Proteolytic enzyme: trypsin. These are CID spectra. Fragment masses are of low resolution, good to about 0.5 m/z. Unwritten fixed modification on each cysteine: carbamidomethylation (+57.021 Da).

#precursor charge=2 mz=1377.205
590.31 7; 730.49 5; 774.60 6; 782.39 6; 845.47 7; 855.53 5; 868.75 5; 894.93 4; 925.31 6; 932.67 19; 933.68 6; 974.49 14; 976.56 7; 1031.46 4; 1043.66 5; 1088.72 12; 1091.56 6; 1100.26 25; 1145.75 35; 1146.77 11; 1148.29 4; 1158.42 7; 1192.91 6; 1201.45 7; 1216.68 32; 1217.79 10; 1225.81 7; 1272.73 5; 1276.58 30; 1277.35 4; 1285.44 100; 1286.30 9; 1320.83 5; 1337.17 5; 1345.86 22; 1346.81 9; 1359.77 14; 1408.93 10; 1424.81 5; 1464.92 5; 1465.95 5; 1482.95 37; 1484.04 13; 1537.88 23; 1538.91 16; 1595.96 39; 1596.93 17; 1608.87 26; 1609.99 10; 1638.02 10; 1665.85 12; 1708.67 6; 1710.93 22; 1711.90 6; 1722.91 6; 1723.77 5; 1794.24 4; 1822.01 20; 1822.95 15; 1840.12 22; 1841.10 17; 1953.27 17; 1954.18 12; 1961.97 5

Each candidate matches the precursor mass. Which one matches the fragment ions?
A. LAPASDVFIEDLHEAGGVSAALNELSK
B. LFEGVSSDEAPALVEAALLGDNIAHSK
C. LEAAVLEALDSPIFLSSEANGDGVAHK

A (LAPASDVFIEDLHEAGGVSAALNELSK).

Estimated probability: 99%
What each peak is:
  590.31 y5
  774.60 y7
  845.47 y8
  932.67 y9
  1088.72 y11
  1145.75 y12
  1216.68 y13
  1345.86 y14
  1482.95 y15
  1595.96 y16
  1710.93 y17
  1840.12 y18
  1953.27 y19
  1100.26 y21++
  1201.45 y23++
  1285.44 y25++
  1320.83 y26++
  1043.66 b10
  1408.93 b13
  1537.88 b14
  1608.87 b15
  1665.85 b16
  1722.91 b17
  1822.01 b18
  1464.92 y15-H2O
  1465.95 y15-NH3
  1961.97 b20-H2O
  933.68 y9 iso1
  1146.77 y12 iso1
  1217.79 y13 iso1
  1346.81 y14 iso1
  1484.04 y15 iso1
  1538.91 b14 iso1
  1596.93 y16 iso1
  1609.99 b15 iso1
  1711.90 y17 iso1
  1723.77 b17 iso1
  1841.10 y18 iso1
  1954.18 y19 iso1